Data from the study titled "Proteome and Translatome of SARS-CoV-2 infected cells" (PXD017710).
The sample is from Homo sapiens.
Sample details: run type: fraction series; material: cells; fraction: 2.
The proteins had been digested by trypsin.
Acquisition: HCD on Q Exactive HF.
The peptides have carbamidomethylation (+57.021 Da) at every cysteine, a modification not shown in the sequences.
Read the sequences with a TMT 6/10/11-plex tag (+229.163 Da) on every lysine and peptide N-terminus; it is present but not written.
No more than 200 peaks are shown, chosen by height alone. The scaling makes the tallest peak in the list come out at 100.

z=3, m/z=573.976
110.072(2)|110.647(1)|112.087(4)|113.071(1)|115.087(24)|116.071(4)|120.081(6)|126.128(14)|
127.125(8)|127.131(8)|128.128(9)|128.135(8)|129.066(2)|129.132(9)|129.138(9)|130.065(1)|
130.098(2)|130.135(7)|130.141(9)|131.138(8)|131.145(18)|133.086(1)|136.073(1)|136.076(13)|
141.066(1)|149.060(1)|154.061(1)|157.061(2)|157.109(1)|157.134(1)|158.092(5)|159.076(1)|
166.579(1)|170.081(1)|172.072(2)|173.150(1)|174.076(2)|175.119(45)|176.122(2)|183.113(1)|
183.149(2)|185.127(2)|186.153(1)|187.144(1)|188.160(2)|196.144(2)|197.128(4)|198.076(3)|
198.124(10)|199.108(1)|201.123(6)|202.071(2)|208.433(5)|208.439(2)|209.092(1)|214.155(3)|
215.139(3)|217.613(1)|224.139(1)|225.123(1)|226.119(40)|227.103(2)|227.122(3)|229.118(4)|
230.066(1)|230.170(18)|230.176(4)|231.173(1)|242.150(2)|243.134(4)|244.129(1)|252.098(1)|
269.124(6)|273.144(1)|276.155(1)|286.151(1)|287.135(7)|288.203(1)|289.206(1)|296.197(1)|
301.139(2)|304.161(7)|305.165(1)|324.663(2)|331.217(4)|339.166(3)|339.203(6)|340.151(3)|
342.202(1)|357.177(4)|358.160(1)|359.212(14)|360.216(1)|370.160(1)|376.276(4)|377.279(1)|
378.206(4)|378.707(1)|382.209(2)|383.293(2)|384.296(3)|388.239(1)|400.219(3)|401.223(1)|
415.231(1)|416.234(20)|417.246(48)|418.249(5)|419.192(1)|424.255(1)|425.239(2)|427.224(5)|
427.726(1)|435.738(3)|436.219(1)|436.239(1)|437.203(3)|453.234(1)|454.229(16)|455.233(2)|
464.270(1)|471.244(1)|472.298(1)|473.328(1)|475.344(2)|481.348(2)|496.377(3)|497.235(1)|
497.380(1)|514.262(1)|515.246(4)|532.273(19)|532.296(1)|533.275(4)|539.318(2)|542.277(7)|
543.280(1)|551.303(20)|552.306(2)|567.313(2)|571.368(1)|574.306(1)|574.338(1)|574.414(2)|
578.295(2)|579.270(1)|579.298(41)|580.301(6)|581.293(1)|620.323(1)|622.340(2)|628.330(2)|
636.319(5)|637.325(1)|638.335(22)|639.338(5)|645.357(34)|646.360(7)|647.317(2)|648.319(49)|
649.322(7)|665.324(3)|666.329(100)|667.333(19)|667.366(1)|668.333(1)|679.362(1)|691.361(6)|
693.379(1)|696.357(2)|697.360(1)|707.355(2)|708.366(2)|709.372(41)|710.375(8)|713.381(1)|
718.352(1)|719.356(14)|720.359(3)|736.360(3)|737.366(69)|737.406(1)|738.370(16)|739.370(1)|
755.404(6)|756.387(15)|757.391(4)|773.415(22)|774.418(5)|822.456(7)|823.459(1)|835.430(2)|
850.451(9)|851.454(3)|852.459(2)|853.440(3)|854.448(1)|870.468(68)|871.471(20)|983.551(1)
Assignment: EGYSALPQLDIER
Estimated probability: 99%
Modified residues: only the fixed ones
Molecular formula: C73[13C]4H123N18[15N]O25
Share of listed intensity explained: 85%
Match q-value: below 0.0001
From protein: Serine--tRNA ligase, mitochondrial (SARS2, Q9NP81)
Protein positions: 50-62
Taxon: Homo sapiens
Annotated peaks: 112.087 = imm. R-NH3, 126.128 = tag reporter, 127.125 = tag reporter, 127.131 = tag reporter, 128.128 = tag reporter, 128.135 = tag reporter, 129.132 = tag reporter, 129.138 = tag reporter, 130.135 = tag reporter, 130.141 = tag reporter, 131.138 = tag reporter, 131.145 = tag reporter, 136.076 = imm. Y, 141.066 = internal SA-H2O, 157.109 = y1-H2O+, 157.134 = internal AL-CO, 158.092 = y1-NH3+, 159.076 = internal SA, 175.119 = y1+, 176.122 = y1+ M+1, 185.127 = internal AL, 198.124 = internal PQ-CO, 201.123 = internal LD-CO, 214.155 = internal QL-CO, 215.139 = internal IE-CO, 225.123 = internal IE-H2O, 226.119 = internal PQ, 227.122 = internal PQ M+1, 229.118 = internal LD, 230.170 = cleaved tag, 231.173 = cleaved tag M+1, 242.150 = internal QL, 243.134 = internal IE, 286.151 = y2-H2O+, 287.135 = y2-NH3+, 304.161 = y2+, 305.165 = y2+ M+1, 331.217 = a1+, 339.203 = internal LPQ, 340.151 = internal DIE-H2O, 342.202 = internal LDI, 357.177 = internal QLD, 358.160 = internal DIE, 359.212 = b1+, 360.216 = b1+ M+1, 378.206 = y6-H2O++, 378.707 = y6-H2O++ M+1, 388.239 = a2+, 400.219 = y3-NH3+, 401.223 = y3-NH3+ M+1, 416.234 = b2+, 417.246 = y3+, 418.249 = y3+ M+1, 427.224 = y7-NH3++, 427.726 = y7-NH3++ M+1, 435.738 = y7++, 436.239 = y7++ M+1, 454.229 = internal PQLD, 455.233 = internal PQLD M+1, 471.244 = internal LDIE, 514.262 = y4-H2O+, 515.246 = y4-NH3+, 532.273 = y4+, 533.275 = y4+ M+1, 551.303 = a3+, 552.306 = a3+ M+1, 567.313 = internal PQLDI, 579.298 = b3+, 580.301 = b3+ M+1, 628.330 = y5-NH3+, 638.335 = a4+, 639.338 = a4+ M+1, 645.357 = y5+, 646.360 = y5+ M+1, 648.319 = b4-H2O+, 649.322 = b4-H2O+ M+1, 666.329 = b4+, 667.333 = b4+ M+1, 668.333 = b4+ M+2, 696.357 = internal PQLDIE, 697.360 = internal PQLDIE M+1, 709.372 = a5+, 710.375 = a5+ M+1, 719.356 = b5-H2O+, 720.359 = b5-H2O+ M+1, 737.366 = b5+, 738.370 = b5+ M+1, 739.370 = b5+ M+2, 755.404 = y6-H2O+, 756.387 = y6-NH3+, 757.391 = y6-NH3+ M+1, 773.415 = y6+, 774.418 = y6+ M+1, 822.456 = a6+, 823.459 = a6+ M+1, 850.451 = b6+, 851.454 = b6+ M+1, 852.459 = b6+ M+2, 853.440 = y7-NH3+, 854.448 = y7-NH3+ M+1, 870.468 = y7+, 871.471 = y7+ M+1, 983.551 = y8+